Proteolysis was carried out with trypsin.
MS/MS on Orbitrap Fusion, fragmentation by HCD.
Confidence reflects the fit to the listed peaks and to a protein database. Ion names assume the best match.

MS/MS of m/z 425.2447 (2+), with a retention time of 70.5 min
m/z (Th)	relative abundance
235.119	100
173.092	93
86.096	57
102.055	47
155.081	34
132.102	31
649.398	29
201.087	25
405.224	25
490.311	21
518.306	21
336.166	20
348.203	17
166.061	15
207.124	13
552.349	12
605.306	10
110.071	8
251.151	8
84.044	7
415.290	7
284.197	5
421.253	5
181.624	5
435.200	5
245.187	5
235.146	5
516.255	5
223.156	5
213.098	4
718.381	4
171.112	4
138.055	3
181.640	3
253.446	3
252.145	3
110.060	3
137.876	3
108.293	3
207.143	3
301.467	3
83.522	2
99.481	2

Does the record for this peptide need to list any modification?
None.

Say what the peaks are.
132.102 [y1], 245.187 [y2], 415.290 [y4], 552.349 [y5], 649.398 [y6], 201.087 [b2], 435.200 [b4], 605.306 [b6], 718.381 [b7], 284.197 [y3-H2O], 173.092 [a2], 171.112 [int. IG], 207.124 [int. PH-CO], 223.156 [int. HI-CO], 235.119 [int. PH], 251.151 [int. HI], 348.203 [int. PHI], 405.224 [int. PHIG], 421.253 [int. HIGL], 518.306 [int. PHIGL], 84.044 [Imm-E-H2O], 86.096 [Imm-L/I], 102.055 [Imm-E], 110.071 [Imm-H]

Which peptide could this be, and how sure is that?
AEPHIGLL
Estimated confidence: almost certain